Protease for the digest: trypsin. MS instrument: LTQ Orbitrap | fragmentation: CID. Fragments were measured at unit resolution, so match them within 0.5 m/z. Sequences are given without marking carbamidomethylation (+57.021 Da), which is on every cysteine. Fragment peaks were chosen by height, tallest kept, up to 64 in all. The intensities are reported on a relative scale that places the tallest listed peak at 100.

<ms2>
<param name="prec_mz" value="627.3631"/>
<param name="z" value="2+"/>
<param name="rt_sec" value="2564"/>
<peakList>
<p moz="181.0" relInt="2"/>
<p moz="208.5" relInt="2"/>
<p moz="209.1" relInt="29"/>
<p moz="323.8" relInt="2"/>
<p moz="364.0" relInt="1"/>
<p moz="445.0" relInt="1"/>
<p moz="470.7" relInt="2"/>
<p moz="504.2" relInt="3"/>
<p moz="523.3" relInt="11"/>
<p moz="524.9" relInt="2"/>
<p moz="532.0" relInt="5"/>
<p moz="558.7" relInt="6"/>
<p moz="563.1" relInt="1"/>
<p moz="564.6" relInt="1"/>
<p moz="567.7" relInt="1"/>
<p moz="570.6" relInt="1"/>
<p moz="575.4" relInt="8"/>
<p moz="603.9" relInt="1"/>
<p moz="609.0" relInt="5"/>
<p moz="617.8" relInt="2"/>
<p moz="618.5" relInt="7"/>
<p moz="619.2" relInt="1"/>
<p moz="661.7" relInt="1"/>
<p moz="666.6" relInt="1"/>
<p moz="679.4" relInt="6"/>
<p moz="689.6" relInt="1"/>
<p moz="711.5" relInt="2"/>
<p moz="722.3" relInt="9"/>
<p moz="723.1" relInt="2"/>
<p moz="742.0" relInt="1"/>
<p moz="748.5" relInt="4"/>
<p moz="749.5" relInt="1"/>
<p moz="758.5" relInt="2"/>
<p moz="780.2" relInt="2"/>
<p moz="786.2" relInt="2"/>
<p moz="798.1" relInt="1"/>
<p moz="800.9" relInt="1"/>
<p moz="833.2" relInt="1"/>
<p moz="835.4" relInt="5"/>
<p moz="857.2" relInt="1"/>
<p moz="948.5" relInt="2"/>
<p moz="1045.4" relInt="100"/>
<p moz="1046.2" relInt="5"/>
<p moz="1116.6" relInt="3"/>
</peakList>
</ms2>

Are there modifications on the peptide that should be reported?
Modifications to report: none.

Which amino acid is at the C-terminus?
Arginine, written R.

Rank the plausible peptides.
1. HAPILFPFVGR | near certain

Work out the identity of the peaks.
209.1,b2
504.2,a5
523.3,y9++
532.0,b5
558.7,y10++
575.4,y5
618.5,p-H2O++
679.4,b6
722.3,y6
723.1,y6 isotope
748.5,a7
835.4,y7
1045.4,y9
1116.6,y10

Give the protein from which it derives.
Galactose mutarotase-like enzyme (C8U37_10823, A0A2T5IKV4), residues 45 to 55.

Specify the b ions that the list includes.
b2, b5 and b6.

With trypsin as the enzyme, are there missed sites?
Missed sites: 0.

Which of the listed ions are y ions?
y5, y6, y7, y9 and y10.